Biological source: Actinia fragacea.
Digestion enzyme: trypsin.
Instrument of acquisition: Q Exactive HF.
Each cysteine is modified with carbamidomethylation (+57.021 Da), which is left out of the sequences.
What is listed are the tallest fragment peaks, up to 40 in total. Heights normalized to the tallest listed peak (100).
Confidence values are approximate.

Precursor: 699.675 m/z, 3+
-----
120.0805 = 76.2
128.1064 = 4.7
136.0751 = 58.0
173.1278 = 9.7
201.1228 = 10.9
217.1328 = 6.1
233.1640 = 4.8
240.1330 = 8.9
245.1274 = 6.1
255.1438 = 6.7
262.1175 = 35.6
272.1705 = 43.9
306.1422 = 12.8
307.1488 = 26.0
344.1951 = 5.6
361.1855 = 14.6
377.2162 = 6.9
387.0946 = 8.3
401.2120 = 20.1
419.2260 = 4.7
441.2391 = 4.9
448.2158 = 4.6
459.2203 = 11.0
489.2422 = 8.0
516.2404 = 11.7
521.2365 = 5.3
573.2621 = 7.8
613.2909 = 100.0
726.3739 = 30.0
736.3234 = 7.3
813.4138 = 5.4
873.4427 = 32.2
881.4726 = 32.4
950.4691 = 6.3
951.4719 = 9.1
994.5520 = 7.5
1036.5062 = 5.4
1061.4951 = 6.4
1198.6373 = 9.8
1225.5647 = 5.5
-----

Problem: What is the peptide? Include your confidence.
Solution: FNVQPFVDNYFLPDEPR, 99%

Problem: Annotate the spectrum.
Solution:
  272.1705 y2
  401.2120 y3
  516.2404 y4
  613.2909 y5
  307.1488 y5^2
  726.3739 y6
  873.4427 y7
  1036.5062 y8
  262.1175 b2
  361.1855 b3
  489.2422 b4
  1061.4951 b9
  255.1438 y2-NH3
  217.1328 int(PF-CO)
  245.1274 int(PF)
  344.1951 int(PFV)
  459.2203 int(PFVD)
  573.2621 int(PFVDN)
  736.3234 int(PFVDNY)
  120.0805 imm F
  136.0751 imm Y

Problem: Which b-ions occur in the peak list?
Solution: b2, b3, b4 and b9.

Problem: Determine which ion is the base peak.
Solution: The annotation at m/z 613.2909 is y5, which stands for the last 5 residues (PDEPR), charge 1+.